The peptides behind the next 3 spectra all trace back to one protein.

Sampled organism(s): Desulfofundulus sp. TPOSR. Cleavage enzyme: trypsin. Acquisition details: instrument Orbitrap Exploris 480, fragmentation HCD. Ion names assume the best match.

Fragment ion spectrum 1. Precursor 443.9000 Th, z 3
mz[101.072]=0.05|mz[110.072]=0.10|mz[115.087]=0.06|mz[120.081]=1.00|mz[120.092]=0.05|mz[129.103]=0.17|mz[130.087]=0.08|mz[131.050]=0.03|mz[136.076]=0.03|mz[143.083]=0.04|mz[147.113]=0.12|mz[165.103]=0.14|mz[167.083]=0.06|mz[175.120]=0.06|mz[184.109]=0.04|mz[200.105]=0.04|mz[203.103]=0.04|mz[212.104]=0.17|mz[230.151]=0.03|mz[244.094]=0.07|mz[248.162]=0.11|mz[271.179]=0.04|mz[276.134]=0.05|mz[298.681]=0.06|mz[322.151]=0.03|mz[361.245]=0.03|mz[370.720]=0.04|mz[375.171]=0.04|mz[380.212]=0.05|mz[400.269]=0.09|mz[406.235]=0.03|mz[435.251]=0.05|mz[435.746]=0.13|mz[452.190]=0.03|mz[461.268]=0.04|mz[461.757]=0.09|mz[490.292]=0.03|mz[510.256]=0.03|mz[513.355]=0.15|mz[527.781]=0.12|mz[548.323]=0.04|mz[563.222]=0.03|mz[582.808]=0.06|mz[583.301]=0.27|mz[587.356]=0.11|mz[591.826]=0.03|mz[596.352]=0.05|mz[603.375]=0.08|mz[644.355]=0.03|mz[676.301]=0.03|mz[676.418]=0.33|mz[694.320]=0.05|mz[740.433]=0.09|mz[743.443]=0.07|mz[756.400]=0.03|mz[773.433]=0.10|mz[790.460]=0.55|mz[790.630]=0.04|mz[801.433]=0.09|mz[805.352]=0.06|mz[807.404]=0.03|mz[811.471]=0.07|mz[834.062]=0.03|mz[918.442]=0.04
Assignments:
mz,ion
147.113,y(1)+ +K
248.162,y(2)+ +T
361.245,y(3)+ +I
490.292,y(4)+ +E
603.375,y(5)+ +L
740.433,y(6)+ +H
370.720,y(6)++
811.471,y(7)+ +A
406.235,y(7)++
527.781,y(9)++ +DQ
276.134,b(2)+ +FQ
129.103,y(1)-H2O+
130.087,y(1)-NH3+
230.151,y(2)-H2O+
461.268,y(8)-H2O++
461.757,y(8)-NH3++
582.808,y(10)-H2O++
583.301,y(10)-NH3++
200.105,int QA
244.094,int QD
452.190,int DQAH
101.072,Imm-Q
110.072,Imm-H
120.081,Imm-F
Candidates:
- FQDQAHLEITK 0.99

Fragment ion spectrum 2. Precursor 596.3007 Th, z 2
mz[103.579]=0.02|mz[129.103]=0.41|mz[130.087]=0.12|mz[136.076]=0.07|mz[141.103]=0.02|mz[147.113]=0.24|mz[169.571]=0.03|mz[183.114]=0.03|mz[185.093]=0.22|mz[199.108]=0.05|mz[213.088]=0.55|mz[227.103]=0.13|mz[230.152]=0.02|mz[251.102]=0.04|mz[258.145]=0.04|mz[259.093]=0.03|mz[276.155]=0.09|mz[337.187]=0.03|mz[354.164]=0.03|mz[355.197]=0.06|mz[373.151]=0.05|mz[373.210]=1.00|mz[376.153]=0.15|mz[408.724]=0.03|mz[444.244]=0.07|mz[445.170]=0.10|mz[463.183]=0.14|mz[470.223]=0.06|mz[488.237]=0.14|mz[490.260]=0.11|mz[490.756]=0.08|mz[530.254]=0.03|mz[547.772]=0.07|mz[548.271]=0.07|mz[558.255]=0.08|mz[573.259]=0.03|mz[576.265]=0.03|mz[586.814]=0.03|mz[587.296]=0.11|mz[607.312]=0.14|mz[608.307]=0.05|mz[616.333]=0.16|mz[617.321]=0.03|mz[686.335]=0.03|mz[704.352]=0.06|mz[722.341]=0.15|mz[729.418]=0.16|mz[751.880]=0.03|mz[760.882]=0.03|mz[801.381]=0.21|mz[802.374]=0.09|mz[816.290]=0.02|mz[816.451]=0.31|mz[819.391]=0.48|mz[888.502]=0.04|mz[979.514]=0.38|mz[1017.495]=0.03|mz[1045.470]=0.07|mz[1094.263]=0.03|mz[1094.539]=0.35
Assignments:
mz,ion
147.113,y(1)+ +K
276.155,y(2)+ +E
373.210,y(3)+ +P
488.237,y(4)+ +D
616.333,y(5)+ +K
729.418,y(6)+ +I
816.451,y(7)+ +S
408.724,y(7)++
979.514,y(8)+ +Y
490.260,y(8)++
1094.539,y(9)+ +D
547.772,y(9)++
213.088,b(2)+ +PD
376.153,b(3)+ +Y
463.183,b(4)+ +S
576.265,b(5)+ +I
819.391,b(7)+ +KD
129.103,y(1)-H2O+
130.087,y(1)-NH3+
258.145,y(2)-H2O+
355.197,y(3)-H2O+
470.223,y(4)-H2O+
445.170,b(4)-H2O+
558.255,b(5)-H2O+
801.381,b(7)-H2O+
802.374,b(7)-NH3+
185.093,a(2)+
548.271,a(5)+
587.296,p-H2O++
199.108,int PE-CO
227.103,int PE
251.102,int YS
444.244,int SIKD
136.076,Imm-Y
Candidates:
- PDYSIKDPEK 0.99

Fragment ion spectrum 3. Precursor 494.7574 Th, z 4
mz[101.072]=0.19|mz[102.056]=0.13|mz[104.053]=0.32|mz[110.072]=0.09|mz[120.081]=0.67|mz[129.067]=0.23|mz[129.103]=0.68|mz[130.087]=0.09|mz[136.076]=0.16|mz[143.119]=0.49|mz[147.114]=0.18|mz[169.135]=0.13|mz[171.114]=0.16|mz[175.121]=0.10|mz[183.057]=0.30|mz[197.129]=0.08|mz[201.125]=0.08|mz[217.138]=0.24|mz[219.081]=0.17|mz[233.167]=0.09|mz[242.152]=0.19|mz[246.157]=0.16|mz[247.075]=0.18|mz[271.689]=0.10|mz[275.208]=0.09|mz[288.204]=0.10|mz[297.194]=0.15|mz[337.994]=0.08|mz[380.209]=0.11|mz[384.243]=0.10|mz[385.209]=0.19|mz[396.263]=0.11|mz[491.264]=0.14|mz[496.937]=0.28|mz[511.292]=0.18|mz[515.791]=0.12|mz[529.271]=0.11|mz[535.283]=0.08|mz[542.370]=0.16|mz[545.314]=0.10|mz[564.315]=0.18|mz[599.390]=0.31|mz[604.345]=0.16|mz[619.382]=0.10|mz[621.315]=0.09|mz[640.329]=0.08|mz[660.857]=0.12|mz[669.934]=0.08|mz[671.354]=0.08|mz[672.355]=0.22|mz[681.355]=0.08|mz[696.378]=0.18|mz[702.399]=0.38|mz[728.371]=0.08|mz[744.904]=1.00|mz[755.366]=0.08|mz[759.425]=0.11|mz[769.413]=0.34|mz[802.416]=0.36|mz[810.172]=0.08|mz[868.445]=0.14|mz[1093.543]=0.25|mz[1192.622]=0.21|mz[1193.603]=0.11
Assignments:
mz,ion
147.114,y(1)+ +K
275.208,y(2)+ +K
542.370,y(5)+ +PGL
271.689,y(5)++
599.390,y(6)+ +G
702.399,y(7)+ +C
1093.543,y(10)+ +DEF
1192.622,y(11)+ +V
660.857,y(12)++ +K
696.378,y(13)++ +A
744.904,y(14)++ +P
496.937,y(14)+++
802.416,y(15)++ +D
535.283,y(15)+++
129.067,b(2)+ +AG
242.152,b(3)+ +L
129.103,y(1)-H2O+
130.087,y(1)-NH3+
101.072,a(2)+
143.119,int GL-CO
171.114,int GL
219.081,int MD-CO
247.075,int MD
297.194,int PAK
396.263,int PAKV
511.292,int PAKVD
102.056,Imm-E
104.053,Imm-M
120.081,Imm-F
Candidates:
- AGLMDPAKVDEFCGPGLKK 0.99

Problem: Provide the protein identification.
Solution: Carbon monoxide dehydrogenase (SAMN02745219_00981, A0A1M6DNC7, Desulfofundulus thermosubterraneus).

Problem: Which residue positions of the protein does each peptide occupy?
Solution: PDYSIKDPEK (134-143), FQDQAHLEITK (475-485), AGLMDPAKVDEFCGPGLKK (507-525).

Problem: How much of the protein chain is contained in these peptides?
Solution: A total of 40 of 673 residues (6%).